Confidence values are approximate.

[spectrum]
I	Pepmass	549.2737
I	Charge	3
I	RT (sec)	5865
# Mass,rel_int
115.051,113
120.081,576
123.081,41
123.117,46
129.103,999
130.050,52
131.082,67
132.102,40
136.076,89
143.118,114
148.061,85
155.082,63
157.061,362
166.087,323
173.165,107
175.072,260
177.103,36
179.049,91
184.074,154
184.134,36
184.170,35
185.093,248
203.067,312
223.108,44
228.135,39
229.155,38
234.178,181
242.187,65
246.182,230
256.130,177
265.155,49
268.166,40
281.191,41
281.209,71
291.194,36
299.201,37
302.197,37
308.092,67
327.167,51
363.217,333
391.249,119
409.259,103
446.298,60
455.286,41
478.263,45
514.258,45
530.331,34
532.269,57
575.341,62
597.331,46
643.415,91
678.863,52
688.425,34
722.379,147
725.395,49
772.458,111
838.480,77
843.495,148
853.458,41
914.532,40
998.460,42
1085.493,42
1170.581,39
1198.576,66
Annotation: 246.182 -> y2; 446.298 -> y4; 575.341 -> y5; 688.425 -> y6; 597.331 -> y10++; 678.863 -> y11++; 722.379 -> y12++; 203.067 -> b2; 229.155 -> y2-NH3; 175.072 -> a2; 120.081 -> immonium F; 136.076 -> immonium Y
Best hit: SDSYDRSFLESLKV (0.99)
PTMs: none
Monoisotopic mass: 1644.7995 Da
Error: -0.1 ppm
Explained intensity: 26%
Bond coverage: 7 of 13

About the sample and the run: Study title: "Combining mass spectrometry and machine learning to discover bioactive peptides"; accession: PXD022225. The material is from Mus musculus. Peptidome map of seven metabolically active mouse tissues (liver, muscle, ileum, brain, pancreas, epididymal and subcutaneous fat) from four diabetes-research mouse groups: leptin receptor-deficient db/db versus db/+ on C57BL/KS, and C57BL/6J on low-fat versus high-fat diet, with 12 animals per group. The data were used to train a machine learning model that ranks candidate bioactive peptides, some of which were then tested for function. Digestion protocol: none (no protease). MS/MS fragmentation: HCD.